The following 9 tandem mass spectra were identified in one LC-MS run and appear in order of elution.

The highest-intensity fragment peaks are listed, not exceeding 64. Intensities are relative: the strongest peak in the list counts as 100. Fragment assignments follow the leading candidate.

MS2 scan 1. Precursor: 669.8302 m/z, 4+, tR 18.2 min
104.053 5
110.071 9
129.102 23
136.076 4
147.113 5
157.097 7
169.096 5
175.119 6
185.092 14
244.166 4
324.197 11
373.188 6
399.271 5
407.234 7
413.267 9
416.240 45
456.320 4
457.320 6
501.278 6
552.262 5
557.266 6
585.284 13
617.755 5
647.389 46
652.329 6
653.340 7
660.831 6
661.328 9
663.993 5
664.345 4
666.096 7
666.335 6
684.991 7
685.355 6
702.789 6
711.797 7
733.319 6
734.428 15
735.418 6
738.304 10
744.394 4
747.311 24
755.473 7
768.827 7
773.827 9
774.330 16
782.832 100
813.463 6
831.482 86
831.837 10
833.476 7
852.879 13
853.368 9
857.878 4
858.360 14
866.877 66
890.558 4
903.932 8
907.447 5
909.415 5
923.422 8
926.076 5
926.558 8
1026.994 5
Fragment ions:
147.113  y1 +K
647.389  y5
324.197  y5^2
734.428  y6 +S
831.482  y7 +P
416.240  y7^2
617.755  b10^2
711.797  b12^2 +TS
747.311  b13^2 +A
782.832  b14^2 +A
866.877  b16^2 +PA
923.422  b17^2 +I
129.102  y1-H2O
813.463  y7-H2O
407.234  y7-H2O^2
926.558  y8-H2O
702.789  b12-H2O^2
738.304  b13-H2O^2
773.827  b14-H2O^2
774.330  b14-NH3^2
857.878  b16-H2O^2
858.360  b16-NH3^2
157.097  PS-CO internal
169.096  AP internal
185.092  PS internal
373.188  PFQ internal
104.053  imm. M
110.071  imm. H
Candidate sequences:
#1 MNNEQHQNTHTSAAPAIPSPFQKK (prob. 90%)
Precursor mass error: +1.6 ppm | Protein match: AI-2E family transporter (Amuc_0120, B2ULS1)

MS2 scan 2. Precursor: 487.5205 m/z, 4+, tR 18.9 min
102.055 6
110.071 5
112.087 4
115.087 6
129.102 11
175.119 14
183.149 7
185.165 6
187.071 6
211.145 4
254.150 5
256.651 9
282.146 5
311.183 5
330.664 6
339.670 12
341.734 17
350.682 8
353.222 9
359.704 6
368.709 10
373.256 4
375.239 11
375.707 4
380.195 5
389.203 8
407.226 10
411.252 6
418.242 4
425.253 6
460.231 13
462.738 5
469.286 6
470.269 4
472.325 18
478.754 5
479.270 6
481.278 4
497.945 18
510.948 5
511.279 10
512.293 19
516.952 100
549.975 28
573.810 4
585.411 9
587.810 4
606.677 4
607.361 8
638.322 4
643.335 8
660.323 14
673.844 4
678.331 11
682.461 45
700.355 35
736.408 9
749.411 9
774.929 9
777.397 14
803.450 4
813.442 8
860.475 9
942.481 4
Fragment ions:
175.119  y1 +R
375.239  y3 +SL
512.293  y4 +H
256.651  y4^2
643.335  y5 +M
700.355  y6 +G
350.682  y6^2
813.442  y7 +I
407.226  y7^2
942.481  y8 +E
497.945  y13^3
774.929  y14^2 +G
516.952  y14^3
549.975  y15^3 +V
606.677  y17^3 +GL
187.071  b2 +EG
462.738  y8-H2O^2
282.146  b3-H2O
102.055  a1
254.150  VGP internal
311.183  GPR internal
110.071  imm. H
112.087  imm. R-NH3
Candidate sequences:
#1 EGLVGPRPAKEIGMHSLR (prob. 99%)
Precursor mass error: +0.5 ppm | Protein match: 4-hydroxy-tetrahydrodipicolinate reductase (dapB, B2UMF1)
Looks chimeric with: HRPGETVPLVVVR/3 at m/z 486.96, with y3 373.256, y4 472.325, y5 585.411, b6 678.331, y6 682.461, b7 777.397

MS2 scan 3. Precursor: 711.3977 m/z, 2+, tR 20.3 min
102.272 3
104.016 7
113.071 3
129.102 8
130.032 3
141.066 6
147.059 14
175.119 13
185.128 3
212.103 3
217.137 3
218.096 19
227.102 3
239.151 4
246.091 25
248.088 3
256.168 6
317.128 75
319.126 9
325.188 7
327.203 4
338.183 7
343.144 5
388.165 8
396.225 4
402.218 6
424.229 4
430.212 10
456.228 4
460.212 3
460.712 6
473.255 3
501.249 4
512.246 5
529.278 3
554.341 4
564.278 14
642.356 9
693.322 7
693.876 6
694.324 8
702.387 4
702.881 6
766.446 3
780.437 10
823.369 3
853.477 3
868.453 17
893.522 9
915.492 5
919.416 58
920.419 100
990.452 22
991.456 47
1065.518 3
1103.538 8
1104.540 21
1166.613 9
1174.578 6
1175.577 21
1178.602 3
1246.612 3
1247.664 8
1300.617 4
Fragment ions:
175.119  y1 +R
529.278  y4 +PQE
642.356  y5 +L
868.453  y7 +PE
1166.613  y10 +GQI
554.341  b5
780.437  b7 +PE
893.522  b8 +L
1247.664  b11 +PQE
512.246  y4-NH3
239.151  b2-NH3
424.229  b4-NH3
702.387  precursor-H2O^2
702.881  precursor-NH3^2
Candidate sequences:
#1 VRGQIPELPQER (prob. 90%)
Precursor mass error: +1.5 ppm | Protein match: Aspartyl/glutamyl-tRNA(Asn/Gln) amidotransferase subunit B (gatB, B2UMA7)

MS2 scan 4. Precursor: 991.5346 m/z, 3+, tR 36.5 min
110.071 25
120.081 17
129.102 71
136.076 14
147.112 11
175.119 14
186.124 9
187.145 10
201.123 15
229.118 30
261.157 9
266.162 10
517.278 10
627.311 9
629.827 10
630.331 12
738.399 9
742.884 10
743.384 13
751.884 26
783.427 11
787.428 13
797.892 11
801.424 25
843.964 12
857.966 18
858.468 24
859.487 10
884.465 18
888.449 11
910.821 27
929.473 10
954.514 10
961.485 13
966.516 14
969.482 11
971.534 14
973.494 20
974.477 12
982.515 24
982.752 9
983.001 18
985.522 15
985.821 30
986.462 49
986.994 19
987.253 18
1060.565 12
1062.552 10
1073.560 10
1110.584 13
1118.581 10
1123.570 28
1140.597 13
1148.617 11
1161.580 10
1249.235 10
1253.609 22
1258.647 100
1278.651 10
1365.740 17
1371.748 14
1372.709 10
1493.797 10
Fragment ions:
147.112  y1 +K
261.157  y3 +GG
961.485  y9
1060.565  y10 +V
1161.580  y11 +T
1258.647  y12 +P
629.827  y12^2
1371.748  y13 +I
1372.709  y26^2
229.118  b2 +VE
751.884  b14^2
801.424  b15^2 +V
857.966  b16^2 +I
129.102  y1-H2O
186.124  y2-H2O
884.465  y17-NH3^2
627.311  b6-H2O
969.482  b9-NH3
742.884  b14-H2O^2
743.384  b14-NH3^2
201.123  a2
985.522  precursor-H2O^3
630.331  y12^2 iso1
858.468  b16^2 iso1
Candidate sequences:
#1 VEVDTTVKNTTDKAVIPTVTEEILDGGK (prob. 90%)
Precursor mass error: +7.3 ppm | Protein match: Glycoside hydrolase family 2 sugar binding (Amuc_0290, B2UMS6)

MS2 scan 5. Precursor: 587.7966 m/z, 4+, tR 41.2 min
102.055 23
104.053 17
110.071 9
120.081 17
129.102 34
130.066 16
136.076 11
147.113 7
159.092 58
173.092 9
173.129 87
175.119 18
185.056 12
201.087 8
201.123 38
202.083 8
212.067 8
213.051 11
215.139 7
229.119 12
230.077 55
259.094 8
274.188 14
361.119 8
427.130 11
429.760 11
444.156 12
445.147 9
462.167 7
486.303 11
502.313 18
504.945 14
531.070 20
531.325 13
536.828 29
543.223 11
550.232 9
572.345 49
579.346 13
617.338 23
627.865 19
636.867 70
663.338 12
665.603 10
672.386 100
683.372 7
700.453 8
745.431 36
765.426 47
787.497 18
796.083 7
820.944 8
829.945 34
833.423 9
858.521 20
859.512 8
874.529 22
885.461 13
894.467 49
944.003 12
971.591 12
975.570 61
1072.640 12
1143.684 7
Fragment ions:
175.119  y1 +R
502.313  y4 +AQK
617.338  y5 +D
745.431  y6 +K
858.521  y7 +I
429.760  y7^2
971.591  y8 +L
486.303  y8^2
1072.640  y9 +T
536.828  y9^2
1143.684  y10 +A
572.345  y10^2
636.867  y11^2 +E
672.386  y12^2 +A
765.426  y13^2 +W
829.945  y14^2 +E
894.467  y15^2 +E
944.003  y16^2 +V
230.077  b2 +DN
361.119  b3 +M
462.167  b4 +T
627.865  y11-H2O^2
820.944  y14-H2O^2
885.461  y15-H2O^2
212.067  b2-H2O
213.051  b2-NH3
444.156  b4-H2O
543.223  b5-H2O
202.083  a2
173.092  AT internal
173.129  TV-CO internal
201.087  AE internal
201.123  TV internal
215.139  TL internal
229.119  VE internal
259.094  EE internal
102.055  imm. E
104.053  imm. M
159.092  imm. W
Candidate sequences:
#1 DNMTVEEWAEATLIKDAQKR (prob. 99%)
Precursor mass error: +4.0 ppm | Protein match: Uncharacterized protein (Amuc_2141, B2UPS1)

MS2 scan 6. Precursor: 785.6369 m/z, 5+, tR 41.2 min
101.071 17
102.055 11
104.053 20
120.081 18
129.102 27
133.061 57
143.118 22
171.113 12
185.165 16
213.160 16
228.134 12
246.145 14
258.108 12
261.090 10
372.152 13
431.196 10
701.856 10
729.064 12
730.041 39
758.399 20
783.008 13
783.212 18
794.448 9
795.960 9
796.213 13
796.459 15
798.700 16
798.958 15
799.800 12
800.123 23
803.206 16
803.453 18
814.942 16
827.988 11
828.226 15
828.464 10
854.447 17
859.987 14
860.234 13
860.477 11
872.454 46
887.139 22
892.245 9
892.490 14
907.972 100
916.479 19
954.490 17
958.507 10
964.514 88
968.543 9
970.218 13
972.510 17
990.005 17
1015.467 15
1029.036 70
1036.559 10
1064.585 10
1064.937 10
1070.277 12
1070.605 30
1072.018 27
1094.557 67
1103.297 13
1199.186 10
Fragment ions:
133.061  y1 +N
246.145  y2 +I
916.479  y8
972.510  b16^2
1036.559  b17^2 +K
729.064  b18^3 +L
1199.186  b20^2 +VL
799.800  b20^3
1070.277  b28^3
1103.297  b29^3 +V
228.134  y2-H2O
101.071  imm. Q
102.055  imm. E
104.053  imm. M
120.081  imm. F
1070.605  b28^3 iso1
Candidate sequences:
#1 MTDFKLFQNRPLPQNIKLVLPDKAVTSLVQENIN (prob. 90%)
Precursor mass error: +3.5 ppm | Protein match: DUF3472 domain-containing protein (Amuc_1603, B2ULN6)

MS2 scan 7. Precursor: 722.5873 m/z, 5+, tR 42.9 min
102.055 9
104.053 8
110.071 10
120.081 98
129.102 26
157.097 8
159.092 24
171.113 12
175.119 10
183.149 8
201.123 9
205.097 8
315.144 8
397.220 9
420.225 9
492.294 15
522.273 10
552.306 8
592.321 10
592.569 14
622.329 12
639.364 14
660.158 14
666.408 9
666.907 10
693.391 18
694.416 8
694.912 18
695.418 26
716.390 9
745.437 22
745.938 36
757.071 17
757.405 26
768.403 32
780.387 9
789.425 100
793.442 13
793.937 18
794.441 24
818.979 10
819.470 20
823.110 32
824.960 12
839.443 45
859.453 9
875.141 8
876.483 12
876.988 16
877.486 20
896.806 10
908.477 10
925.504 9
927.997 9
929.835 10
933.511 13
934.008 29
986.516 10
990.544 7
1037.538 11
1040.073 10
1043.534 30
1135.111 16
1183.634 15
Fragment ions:
175.119  y1 +R
793.442  y7
397.220  y7^2
908.477  y8 +D
793.937  y14^2
859.453  y15^2 +M
927.997  y16^2 +H
1135.111  y20^2
757.071  y20^3
1183.634  y21^2 +P
789.425  y21^3
823.110  y22^3 +T
875.141  y24^3 +GV
492.294  b4
639.364  b5 +F
768.403  b6 +E
839.443  b7 +A
420.225  b7^2
986.516  b8 +F
1043.534  b9 +G
522.273  b9^2
622.329  b11^2 +VT
129.102  GV-CO internal
157.097  GV internal
201.123  VT internal
205.097  FG internal
102.055  imm. E
104.053  imm. M
110.071  imm. H
120.081  imm. F
757.405  y20^3 iso1
794.441  y14^2 iso1
Candidate sequences:
#1 HIQLFEAFGVTPPVFAHMPLILNQDGSKMSKR (prob. 90%)
Precursor mass error: +5.7 ppm | Protein match: Glutamate--tRNA ligase (gltX, B2UN91)

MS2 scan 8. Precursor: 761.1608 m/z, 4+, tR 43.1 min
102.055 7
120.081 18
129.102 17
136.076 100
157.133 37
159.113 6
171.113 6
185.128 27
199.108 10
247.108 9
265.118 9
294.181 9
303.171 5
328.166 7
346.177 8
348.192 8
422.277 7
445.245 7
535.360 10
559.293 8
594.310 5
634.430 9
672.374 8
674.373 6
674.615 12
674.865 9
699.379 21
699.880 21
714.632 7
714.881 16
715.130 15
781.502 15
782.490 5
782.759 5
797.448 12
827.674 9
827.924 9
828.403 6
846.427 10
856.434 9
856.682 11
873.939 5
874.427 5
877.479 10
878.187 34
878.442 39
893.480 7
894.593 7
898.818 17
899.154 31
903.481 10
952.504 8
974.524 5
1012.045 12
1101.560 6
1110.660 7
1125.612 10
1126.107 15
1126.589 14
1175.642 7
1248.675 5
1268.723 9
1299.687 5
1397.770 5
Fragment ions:
294.181  y2 +FK
422.277  y3 +K
535.360  y4 +L
634.430  y5 +V
781.502  y6 +F
1110.660  y9 +SEL
1268.723  y11 +GT
1397.770  y12 +E
797.448  y14^2 +PV
1012.045  y18^2
1125.612  y20^2 +NI
1248.675  y22^2 +FV
898.818  y24^3 +PT
715.130  y25^4 +Y
185.128  b2 +AL
348.192  b3 +Y
445.245  b4 +P
129.102  y1-H2O
974.524  y17-H2O^2
157.133  a2
171.113  IG internal
199.108  PT internal
328.166  PTF-H2O internal
346.177  PTF internal
672.374  PTFVNI internal
102.055  imm. E
120.081  imm. F
136.076  imm. Y
899.154  y24^3 iso1
1126.107  y20^2 iso1
Candidate sequences:
#1 ALYPTFVNIGDKEPVEGTSELFVLKFK (prob. 99%)
Precursor mass error: -0.7 ppm | Protein match: Glycoside hydrolase family 31 (Amuc_1008, B2UQU9)

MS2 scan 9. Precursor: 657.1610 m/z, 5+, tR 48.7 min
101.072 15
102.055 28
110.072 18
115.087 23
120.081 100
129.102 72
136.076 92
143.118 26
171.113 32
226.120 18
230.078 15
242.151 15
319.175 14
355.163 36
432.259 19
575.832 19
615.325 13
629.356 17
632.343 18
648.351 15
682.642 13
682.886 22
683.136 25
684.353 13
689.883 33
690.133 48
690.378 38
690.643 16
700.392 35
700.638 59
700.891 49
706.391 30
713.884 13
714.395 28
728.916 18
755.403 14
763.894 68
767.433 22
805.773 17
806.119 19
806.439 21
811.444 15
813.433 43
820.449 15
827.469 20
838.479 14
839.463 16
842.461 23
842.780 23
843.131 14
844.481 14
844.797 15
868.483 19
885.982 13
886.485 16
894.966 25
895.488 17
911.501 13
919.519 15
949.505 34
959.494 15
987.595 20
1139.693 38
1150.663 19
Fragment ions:
987.595  y9
1150.663  y10 +Y
575.832  y10^2
706.391  y12^2 +NF
763.894  y13^2 +D
813.433  y14^2 +V
894.966  y15^2 +Y
959.494  y16^2 +E
171.113  b2 +VA
242.151  b3 +A
615.325  b6 +LME
714.395  b7 +V
827.469  b8 +L
1139.693  b11 +KLA
129.102  y1-H2O
755.403  y13-NH3^2
820.449  b15-NH3^2
143.118  a2
355.163  PQE internal
101.072  imm. Q
102.055  imm. E
120.081  imm. F
136.076  imm. Y
Candidate sequences:
#1 VAALMEVLKLAPQEYVDNFYGDVKAEIKK (prob. 90%)
Precursor mass error: +8.2 ppm | Protein match: Thioredoxin domain (Amuc_0147, B2ULU7)

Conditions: The sample was obtained from Akkermansia muciniphila ATCC BAA-835. Experimental condition: strain: MucT (ATCC BAA-835); material: cells; medium: basal medium; treatment: vehicle control; time: 12 h. Proteolysis: trypsin. Instrument: Orbitrap Exploris 480 (fragmentation by HCD).